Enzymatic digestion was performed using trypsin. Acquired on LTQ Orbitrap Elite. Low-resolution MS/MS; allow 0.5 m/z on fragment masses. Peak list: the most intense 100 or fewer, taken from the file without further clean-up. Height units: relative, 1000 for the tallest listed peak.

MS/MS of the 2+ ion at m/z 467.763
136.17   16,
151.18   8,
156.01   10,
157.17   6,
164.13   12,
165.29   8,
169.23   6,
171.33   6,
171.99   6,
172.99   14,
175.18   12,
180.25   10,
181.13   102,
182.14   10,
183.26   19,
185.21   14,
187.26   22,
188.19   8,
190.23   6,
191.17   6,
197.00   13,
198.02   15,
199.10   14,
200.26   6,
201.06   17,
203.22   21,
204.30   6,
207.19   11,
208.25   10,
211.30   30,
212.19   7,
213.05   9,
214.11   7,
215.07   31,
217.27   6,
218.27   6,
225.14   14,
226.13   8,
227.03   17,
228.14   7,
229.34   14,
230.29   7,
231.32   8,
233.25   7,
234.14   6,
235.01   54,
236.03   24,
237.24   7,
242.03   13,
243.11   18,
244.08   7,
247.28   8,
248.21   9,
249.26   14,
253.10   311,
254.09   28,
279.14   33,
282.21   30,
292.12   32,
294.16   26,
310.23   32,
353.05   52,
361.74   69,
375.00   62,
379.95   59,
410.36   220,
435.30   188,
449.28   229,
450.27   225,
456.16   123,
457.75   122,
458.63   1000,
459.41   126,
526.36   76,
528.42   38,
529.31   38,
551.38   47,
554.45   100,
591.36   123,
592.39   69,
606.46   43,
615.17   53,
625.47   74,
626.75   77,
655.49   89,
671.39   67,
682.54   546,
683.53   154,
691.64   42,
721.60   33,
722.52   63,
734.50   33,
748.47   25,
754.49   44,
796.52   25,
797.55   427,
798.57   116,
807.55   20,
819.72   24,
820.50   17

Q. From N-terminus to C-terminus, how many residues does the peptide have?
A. 8 residues.

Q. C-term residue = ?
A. R, arginine.

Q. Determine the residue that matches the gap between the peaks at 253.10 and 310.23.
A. The match is glycine (G): gap 57.13, residue mass 57.02.

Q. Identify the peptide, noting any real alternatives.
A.
  HDGAFLIR(+6.02), secure, 99%

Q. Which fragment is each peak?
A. [(181.13, "y1"), (294.16, "y2"), (554.45, "y4"), (625.47, "y5"), (682.54, "y6"), (797.55, "y7"), (253.10, "b2"), (310.23, "b3"), (528.42, "b5"), (754.49, "b7"), (292.12, "b3-H2O"), (282.21, "a3"), (458.63, "parent-H2O^2+"), (683.53, "y6 iso1"), (798.57, "y7 iso1")]